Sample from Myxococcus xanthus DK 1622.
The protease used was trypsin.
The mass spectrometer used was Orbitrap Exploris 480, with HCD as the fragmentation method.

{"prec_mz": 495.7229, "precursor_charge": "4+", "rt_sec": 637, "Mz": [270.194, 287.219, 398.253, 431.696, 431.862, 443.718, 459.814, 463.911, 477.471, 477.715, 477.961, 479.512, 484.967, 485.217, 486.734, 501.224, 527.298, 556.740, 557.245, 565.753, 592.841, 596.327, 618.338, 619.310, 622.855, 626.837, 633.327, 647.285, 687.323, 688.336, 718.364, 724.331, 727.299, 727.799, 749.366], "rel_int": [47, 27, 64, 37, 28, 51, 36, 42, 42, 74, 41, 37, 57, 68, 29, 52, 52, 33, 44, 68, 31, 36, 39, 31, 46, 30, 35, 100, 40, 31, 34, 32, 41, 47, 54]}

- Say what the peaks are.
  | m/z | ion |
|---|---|
| 270.194 | b2 |
| 398.253 | b3 |
| 431.862 | y10(3+) |
| 443.718 | y7(2+) |
| 501.224 | y8(2+) |
| 527.298 | b4 |
| 556.740 | y9-H2O(2+) |
| 557.245 | y9-NH3(2+) |
| 565.753 | y9(2+) |
| 647.285 | y10(2+) |
| 687.323 | b5 |
| 727.299 | y11(2+) |
| 727.799 | y11(2+) iso1 |
| 749.366 | y6 |

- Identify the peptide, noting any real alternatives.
  RIQEC(cam)YEDHMAEKDR (very high)

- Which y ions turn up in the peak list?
  y6, y7, y8, y9, y10 and y11.